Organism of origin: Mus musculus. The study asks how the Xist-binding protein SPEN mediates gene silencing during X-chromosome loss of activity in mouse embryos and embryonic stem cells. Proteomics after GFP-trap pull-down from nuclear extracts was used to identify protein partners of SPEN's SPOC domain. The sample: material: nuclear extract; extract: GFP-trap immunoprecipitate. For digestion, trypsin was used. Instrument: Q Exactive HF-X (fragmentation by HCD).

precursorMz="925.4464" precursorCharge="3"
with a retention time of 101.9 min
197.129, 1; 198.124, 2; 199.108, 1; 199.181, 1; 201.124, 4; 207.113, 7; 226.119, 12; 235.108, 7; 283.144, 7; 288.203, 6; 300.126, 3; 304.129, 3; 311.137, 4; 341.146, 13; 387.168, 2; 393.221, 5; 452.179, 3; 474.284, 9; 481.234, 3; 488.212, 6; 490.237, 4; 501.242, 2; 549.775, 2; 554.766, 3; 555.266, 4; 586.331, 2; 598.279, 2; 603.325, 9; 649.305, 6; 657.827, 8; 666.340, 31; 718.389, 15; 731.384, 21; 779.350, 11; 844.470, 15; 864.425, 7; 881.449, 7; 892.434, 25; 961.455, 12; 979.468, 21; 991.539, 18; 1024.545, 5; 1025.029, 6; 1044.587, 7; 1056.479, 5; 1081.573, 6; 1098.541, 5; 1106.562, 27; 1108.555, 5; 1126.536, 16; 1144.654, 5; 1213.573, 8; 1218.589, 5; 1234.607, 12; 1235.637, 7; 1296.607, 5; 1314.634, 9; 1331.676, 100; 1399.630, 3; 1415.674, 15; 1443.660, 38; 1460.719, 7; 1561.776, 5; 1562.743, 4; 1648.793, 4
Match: TQRDFMLSFSTEPQDFIQEWLR
How sure: 99%
Modified residues: none
Formula: C125H184N32O38S
Mass error: +0.1 ppm
Intensity explained: 74%
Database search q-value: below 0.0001
From protein: SWI/SNF-related matrix-associated actin-dependent regulator of chromatin subfamily D member 2 (Smarcd2, Q99JR8)
Taxon: Mus musculus
Neutral mass: 2773.317 Da
Stretches of unproven order: T1-D4, F5-M6, P13-Q14, L21-R22
Fragment matches: 288.203 (y2), 474.284 (y3), 603.325 (y4), 731.384 (y5), 844.470 (y6), 991.539 (y7), 1106.562 (y8), 1331.676 (y10), 666.340 (y10++), 1460.719 (y11), 1561.776 (y12), 1648.793 (y13), 501.242 (b4), 779.350 (b6), 892.434 (b7), 979.468 (b8), 490.237 (b8++), 1126.536 (b9), 1213.573 (b10), 1443.660 (b12), 657.827 (y10-NH3++), 961.455 (b8-H2O), 481.234 (b8-H2O++), 554.766 (b9-H2O++), 598.279 (b10-H2O++), 1296.607 (b11-H2O), 1098.541 (a9), 198.124 (internal PQ-CO), 201.124 (internal LS), 207.113 (internal SF-CO), 226.119 (internal PQ), 235.108 (internal SF), 341.146 (internal PQD), 488.212 (internal PQDF), 555.266 (b9-H2O++ 13C)